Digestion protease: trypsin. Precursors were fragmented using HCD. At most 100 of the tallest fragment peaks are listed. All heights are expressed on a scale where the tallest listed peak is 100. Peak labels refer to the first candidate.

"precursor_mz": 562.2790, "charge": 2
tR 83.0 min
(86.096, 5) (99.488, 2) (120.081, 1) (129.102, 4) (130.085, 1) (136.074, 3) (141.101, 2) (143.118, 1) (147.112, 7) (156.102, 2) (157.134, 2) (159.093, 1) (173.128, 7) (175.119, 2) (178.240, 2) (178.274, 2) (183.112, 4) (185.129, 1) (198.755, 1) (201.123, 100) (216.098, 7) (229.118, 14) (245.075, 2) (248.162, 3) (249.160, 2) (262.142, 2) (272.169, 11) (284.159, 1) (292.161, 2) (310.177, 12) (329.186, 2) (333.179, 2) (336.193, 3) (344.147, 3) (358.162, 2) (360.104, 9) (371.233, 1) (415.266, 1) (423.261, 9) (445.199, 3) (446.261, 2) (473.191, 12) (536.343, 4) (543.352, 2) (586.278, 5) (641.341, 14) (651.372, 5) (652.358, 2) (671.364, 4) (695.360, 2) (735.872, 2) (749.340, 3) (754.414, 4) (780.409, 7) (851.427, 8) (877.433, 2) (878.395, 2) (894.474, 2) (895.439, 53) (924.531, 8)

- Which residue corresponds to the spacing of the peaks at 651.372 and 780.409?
  Gap of 129.037 observed, consistent with residue mass 129.043 for glutamate (E).

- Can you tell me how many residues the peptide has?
  The peptide is 9 residues long.

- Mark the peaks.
  a2 at 201.123, y7 at 895.439, b2 at 229.118, y2 at 310.177, b4 at 473.191, y3 at 423.261, int(N(+0.98)ED) at 360.104, y6 at 780.409, y1 at 147.112, y5 at 651.372, imm L/I at 86.096, y4 at 536.343, y1-H2O at 129.102, imm Y at 136.074, b3 at 344.147, int(N(+0.98)E) at 245.075, y7-H2O at 877.433, int(IN(+0.98)E) at 358.162, y1-NH3 at 130.085

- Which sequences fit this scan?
  1. DIN(+0.98)EDILYK [99%]

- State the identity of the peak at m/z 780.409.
  For m/z 780.409, the assignment is y6: the last 6 residues (EDILYK), charge 1+.

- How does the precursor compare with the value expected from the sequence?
  The calculated m/z is 562.2795, so the error is -0.9 ppm.

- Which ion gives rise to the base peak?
  At m/z 201.123 the ion is a2, which denotes the first 2 residues (DI), charge 1+, minus CO.

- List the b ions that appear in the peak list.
  b2, b3 and b4.